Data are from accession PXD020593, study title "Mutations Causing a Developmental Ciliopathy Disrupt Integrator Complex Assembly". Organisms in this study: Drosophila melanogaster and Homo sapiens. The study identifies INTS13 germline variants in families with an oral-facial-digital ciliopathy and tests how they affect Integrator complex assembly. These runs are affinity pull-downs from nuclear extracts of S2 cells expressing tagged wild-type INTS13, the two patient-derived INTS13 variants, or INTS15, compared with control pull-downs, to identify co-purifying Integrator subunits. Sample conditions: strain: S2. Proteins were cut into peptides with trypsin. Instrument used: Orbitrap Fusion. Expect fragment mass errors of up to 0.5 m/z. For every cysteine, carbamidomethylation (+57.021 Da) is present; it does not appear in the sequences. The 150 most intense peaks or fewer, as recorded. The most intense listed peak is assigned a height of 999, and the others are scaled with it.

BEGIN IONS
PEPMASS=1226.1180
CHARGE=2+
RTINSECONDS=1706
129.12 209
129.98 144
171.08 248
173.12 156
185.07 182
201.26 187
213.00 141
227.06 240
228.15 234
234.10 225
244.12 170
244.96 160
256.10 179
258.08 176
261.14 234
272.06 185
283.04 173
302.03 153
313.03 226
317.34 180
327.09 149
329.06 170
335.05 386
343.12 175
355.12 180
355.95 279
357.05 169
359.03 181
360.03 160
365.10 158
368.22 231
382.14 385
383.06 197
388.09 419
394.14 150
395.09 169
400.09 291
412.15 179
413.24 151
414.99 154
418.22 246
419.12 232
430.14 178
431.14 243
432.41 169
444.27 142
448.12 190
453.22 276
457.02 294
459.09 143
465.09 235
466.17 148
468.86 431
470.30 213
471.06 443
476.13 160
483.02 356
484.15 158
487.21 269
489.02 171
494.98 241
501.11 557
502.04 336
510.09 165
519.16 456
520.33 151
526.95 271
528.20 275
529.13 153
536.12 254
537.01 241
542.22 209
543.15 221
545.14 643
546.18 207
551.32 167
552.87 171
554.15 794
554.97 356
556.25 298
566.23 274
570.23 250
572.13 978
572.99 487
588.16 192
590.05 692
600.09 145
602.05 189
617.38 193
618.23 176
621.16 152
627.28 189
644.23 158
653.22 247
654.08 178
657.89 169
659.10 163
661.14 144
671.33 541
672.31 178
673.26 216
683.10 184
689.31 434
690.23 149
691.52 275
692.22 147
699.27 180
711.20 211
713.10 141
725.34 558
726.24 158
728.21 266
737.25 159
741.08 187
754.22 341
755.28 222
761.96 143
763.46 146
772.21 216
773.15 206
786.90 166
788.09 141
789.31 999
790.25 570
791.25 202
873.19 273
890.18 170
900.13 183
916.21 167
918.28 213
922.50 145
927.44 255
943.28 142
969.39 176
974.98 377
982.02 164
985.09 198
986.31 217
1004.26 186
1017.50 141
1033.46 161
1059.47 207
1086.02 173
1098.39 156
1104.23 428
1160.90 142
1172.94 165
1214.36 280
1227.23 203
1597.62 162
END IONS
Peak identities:
* 234.10 = y(2)
* 335.05 = y(3)
* 545.14 = y(5)
* 692.22 = y(6)
* 789.31 = y(7)
* 918.28 = y(8)
* 1033.46 = y(9)
* 1104.23 = y(10)
* 519.16 = b(6)
* 590.05 = b(7)
* 689.31 = b(8)
* 528.20 = y(5)-NH3
* 185.07 = b(2)-H2O
* 272.06 = b(3)-H2O
* 359.03 = b(4)-H2O
* 501.11 = b(6)-H2O
* 572.13 = b(7)-H2O
* 671.33 = b(8)-H2O
* 661.14 = a(8)
* 430.14 = b(5)-H2O or y(4)-H2O
* 448.12 = b(5) or y(4)
* 772.21 = b(9)-H2O or y(7)-NH3
* 520.33 = b(6) isotope
* 546.18 = y(5) isotope
* 572.99 = b(7)-H2O isotope
* 672.31 = b(8)-H2O isotope
* 690.23 = b(8) isotope
Candidate sequences:
  TTSSAAAVTPTVFIADEPM[+15.9949]PLTSK | 99%
PTMs: oxidation on M19
Molecular formula: C107H175N25O38S
Error: -1.5 ppm
Intensity explained: 26%
Bond coverage: 11 of 23
Protein: Integrator complex subunit 12 (IntS12, Q9VBB3)
Protein's organism: Drosophila melanogaster
Measured neutral mass: 2450.221 Da